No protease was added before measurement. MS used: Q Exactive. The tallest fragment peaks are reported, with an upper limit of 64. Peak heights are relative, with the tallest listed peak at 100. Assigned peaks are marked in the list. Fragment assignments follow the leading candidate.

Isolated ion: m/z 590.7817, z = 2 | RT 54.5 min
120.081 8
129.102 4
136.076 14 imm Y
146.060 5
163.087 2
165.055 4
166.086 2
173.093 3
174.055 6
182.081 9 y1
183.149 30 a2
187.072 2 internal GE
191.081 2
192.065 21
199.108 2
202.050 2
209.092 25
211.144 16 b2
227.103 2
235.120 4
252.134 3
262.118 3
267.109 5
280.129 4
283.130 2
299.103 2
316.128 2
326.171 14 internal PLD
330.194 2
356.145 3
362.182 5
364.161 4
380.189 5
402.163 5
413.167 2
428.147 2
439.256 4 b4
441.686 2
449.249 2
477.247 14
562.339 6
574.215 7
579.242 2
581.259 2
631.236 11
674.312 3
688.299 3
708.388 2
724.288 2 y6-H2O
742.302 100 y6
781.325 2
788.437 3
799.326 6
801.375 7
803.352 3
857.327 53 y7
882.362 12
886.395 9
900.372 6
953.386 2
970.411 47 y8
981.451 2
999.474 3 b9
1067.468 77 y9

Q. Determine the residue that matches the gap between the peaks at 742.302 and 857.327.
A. The two peaks differ by 115.025; this matches aspartate (D), residue mass 115.027.

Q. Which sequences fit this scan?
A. IPLDGETWSY (confidence 90%)

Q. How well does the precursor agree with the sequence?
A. The expected m/z is 590.7797, making the error +3.4 ppm.